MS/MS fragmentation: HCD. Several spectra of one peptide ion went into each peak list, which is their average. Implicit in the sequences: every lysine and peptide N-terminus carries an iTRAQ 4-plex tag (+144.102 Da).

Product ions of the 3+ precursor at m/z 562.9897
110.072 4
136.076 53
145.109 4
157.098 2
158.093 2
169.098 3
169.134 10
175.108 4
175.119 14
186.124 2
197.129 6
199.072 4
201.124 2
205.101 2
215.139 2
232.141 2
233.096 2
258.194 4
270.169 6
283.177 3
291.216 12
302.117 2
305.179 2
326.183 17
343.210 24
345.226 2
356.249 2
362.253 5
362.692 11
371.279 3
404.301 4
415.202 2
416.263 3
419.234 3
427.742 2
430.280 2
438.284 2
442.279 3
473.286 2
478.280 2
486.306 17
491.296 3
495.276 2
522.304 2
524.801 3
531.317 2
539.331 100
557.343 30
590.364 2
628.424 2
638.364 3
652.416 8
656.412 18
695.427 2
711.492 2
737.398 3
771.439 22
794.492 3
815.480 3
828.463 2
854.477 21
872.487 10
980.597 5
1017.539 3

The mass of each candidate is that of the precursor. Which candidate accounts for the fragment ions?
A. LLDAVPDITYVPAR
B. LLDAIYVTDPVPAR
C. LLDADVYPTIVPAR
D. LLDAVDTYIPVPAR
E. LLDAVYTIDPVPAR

D
Count of matched b and y ions: 8 for A, 12 for B, 9 for C, 14 for D and 10 for E.

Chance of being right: 99%
Fragment annotation:
136.076 → imm. Y
145.109 → cleaved tag
158.093 → y(1)-NH3
169.098 → int(PA)
169.134 → int(PV-CO)
175.119 → y(1)
197.129 → int(PV)
258.194 → b(1)
270.169 → y(5)++
326.183 → y(3)-NH3
343.210 → y(3)
371.279 → b(2)
442.279 → y(4)
486.306 → b(3)
522.304 → y(5)-NH3
539.331 → y(5)
557.343 → b(4)
628.424 → a(5)
652.416 → y(6)
656.412 → b(5)
771.439 → b(6)
815.480 → y(7)
854.477 → b(7)-H2O
872.487 → b(7)
1017.539 → b(8)-H2O